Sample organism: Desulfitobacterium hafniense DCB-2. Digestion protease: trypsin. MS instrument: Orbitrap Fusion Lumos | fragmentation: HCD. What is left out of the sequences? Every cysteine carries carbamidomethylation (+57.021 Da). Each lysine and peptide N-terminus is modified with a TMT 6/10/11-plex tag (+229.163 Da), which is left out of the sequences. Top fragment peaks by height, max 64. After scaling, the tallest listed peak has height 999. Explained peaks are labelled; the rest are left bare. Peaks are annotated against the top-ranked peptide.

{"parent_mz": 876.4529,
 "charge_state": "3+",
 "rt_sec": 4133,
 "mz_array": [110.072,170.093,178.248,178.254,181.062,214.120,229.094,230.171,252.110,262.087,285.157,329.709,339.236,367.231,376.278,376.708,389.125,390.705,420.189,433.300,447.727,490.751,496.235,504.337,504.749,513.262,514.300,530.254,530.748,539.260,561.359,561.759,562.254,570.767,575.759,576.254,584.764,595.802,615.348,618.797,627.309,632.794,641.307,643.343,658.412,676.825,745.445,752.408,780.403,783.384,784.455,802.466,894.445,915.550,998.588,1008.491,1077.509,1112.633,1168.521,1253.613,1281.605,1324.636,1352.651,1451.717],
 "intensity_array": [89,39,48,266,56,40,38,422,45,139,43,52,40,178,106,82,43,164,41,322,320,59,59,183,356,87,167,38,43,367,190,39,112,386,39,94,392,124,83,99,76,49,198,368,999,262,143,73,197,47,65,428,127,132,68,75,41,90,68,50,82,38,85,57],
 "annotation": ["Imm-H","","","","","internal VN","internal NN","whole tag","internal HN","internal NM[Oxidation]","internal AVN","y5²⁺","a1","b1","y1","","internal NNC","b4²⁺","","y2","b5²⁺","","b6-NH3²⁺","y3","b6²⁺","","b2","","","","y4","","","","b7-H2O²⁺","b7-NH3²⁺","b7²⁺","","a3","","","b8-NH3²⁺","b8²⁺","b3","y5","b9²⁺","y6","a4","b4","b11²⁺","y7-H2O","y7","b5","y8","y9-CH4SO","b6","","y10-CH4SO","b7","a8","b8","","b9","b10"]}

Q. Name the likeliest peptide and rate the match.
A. HFEHNNCLAVNM[Oxidation]IGSPGAGK
P(correct): 99%

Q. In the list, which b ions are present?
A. b1, b2, b3, b4, b5, b6, b7, b8, b9, b10 and b11.